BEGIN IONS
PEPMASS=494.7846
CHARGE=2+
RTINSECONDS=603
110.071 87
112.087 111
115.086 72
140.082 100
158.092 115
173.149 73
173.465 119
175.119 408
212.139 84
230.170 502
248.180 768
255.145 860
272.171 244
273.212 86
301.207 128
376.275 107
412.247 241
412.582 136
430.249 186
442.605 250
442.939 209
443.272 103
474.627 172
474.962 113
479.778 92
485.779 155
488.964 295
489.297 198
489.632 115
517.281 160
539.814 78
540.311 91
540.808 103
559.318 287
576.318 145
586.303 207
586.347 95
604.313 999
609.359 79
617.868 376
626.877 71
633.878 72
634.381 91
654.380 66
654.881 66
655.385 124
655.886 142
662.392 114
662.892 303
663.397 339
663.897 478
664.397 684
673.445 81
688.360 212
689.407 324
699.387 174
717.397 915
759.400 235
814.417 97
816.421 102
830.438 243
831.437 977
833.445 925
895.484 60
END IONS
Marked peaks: y1 +R (175.119) | y2 +P (272.171) | y5 +SSL (559.318) | y6 +E (688.360) | b1 +[+229.1629]-A (301.207) | b2 +E (430.249) | b3 +S (517.281) | b4 +S (604.313) | b5 +L (717.397) | y1-NH3 (158.092) | y2-NH3 (255.145) | b4-H2O (586.303) | b5-H2O (699.387) | a1 (273.212) | a4 (576.318) | p-H2O 2+ (485.779) | imm(R-NH3) (112.087) | intact tag (230.170)
Likeliest peptide: [+229.1629]-AESSLPR
Probability correct: 0.99
Not ruled out: none close
Modifications: a TMT 6/10/11-plex tag on the N-terminus | Precursor error: -0.6 ppm | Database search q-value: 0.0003 | Protein match: Uncharacterized protein (CTHT_0024080, G0S549) | Species: Chaetomium thermophilum

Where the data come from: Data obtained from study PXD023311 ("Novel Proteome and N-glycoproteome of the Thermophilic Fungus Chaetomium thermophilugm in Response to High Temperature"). Species of origin: Thermochaetoides thermophila. Conditions of this sample: strain: CGMCC 3.17990; material: mycelium; medium: CCM medium; time: 3 days growth; temperature: 30, 50 and 55 °C mixed in one TMT set; fraction: 13. The proteins underwent trypsin digestion. Acquisition details: instrument Q Exactive Plus, fragmentation HCD.